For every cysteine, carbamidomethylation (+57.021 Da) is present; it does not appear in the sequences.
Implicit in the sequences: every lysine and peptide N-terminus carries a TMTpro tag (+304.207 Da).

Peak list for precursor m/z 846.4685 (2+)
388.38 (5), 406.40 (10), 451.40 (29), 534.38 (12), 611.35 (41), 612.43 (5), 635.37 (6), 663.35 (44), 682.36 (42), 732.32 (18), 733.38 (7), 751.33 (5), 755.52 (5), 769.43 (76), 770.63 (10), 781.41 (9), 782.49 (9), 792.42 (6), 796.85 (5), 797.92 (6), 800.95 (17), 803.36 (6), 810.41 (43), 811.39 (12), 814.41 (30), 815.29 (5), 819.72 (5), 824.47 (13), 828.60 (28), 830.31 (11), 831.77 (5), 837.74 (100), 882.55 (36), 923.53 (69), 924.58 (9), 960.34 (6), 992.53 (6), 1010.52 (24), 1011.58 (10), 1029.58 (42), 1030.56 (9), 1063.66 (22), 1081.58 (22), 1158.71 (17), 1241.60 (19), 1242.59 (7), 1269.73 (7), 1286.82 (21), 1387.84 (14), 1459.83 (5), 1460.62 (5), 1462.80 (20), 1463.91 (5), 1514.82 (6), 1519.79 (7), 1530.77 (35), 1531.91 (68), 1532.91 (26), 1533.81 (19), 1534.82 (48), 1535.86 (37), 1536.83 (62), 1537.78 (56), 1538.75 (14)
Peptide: TQEFLSACK (near certain)
Elemental formula: C62[13C]14H124N14[15N]4O22S; Theoretical neutral mass: 1690.9209 Da; Precursor mass error: +0.9 ppm; Cleavages seen: 8 of 8; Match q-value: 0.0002; Observed mass: 1690.922 Da; Stretches of unproven order: none
Explained peaks:
mz,ion
406.40,b1
451.40,y1
534.38,b2
611.35,y2
612.43,y2 iso1
635.37,a3
663.35,b3
682.36,y3
751.33,y4-H2O
769.43,y4
770.63,y4 iso1
782.49,a4
792.42,b4-H2O
810.41,b4
811.39,b4 iso1
837.74,parent-H2O++
882.55,y5
923.53,b5
924.58,b5 iso1
992.53,b6-H2O
1010.52,b6
1029.58,y6
1030.56,y6 iso1
1063.66,b7-H2O
1081.58,b7
1158.71,y7
1241.60,b8
1242.59,b8 iso1
1269.73,y8-NH3
1286.82,y8

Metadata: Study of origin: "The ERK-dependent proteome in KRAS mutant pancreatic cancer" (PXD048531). Taxon: Homo sapiens. The sample: material: cultured cells; health: pancreatic ductal adenocarcinoma (KRAS mutant); extract: total peptides (global proteome); multiplexed conditions: SCH772984 1 uM vs vehicle (DMSO), 1 h and 24 h; fraction: 8. Cleaved with trypsin. The instrument was Orbitrap Fusion Lumos, and the fragmentation method was CID. Low-resolution MS/MS; allow 0.5 m/z on fragment masses.